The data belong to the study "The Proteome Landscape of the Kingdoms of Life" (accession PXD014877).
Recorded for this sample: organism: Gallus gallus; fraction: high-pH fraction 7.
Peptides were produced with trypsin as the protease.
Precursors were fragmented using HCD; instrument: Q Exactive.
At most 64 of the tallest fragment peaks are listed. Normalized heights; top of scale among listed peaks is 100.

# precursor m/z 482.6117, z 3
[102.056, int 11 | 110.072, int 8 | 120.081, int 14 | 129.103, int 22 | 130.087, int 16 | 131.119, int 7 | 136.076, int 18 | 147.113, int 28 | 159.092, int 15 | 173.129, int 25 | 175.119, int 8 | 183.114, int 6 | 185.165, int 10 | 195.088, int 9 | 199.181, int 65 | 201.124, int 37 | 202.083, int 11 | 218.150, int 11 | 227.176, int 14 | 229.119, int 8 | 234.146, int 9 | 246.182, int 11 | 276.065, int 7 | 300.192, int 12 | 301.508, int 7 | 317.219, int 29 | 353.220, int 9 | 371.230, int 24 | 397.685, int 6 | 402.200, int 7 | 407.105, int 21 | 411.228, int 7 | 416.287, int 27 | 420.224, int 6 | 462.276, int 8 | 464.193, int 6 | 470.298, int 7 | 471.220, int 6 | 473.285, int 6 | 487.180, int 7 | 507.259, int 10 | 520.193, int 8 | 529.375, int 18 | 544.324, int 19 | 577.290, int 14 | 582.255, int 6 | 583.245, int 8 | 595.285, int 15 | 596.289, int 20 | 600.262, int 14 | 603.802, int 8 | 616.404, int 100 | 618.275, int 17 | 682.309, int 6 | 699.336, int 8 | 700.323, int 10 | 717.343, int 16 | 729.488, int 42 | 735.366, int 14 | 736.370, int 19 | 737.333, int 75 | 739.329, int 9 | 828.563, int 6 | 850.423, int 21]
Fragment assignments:
ion	m/z
Imm-E	102.056
y1-H2O	129.103
y1-NH3	130.087
y1	147.113
a2	173.129
b2-H2O	183.114
b2	201.124
internal SN	202.083
internal EV	229.119
y2	246.182
y3-NH3	300.192
y3	317.219
internal SLVA	371.230
b4	402.200
y4	416.287
y9-H2O++	470.298
b5-H2O	471.220
y5	529.375
b6-H2O	600.262
y6	616.404
b6	618.275
b7-H2O	699.336
b7-NH3	700.323
b7	717.343
y7	729.488
y8	828.563
Candidate: LSNSSEVISLVAVK (0.99)
PTMs: none | Monoisotopic mass: 1444.8137 Da | Error: -0.3 ppm | Matched intensity: 49% | Neutral mass: 1444.813 Da | Order not shown by the fragments: L1-S2, N3-S4, S5-E6
Further peaks fit a co-eluting peptide: GHTADLLDLSWSK [z=3] - b2 195.088, y2 234.146, y3 420.224, y4 507.259, b6 595.285, y6 735.366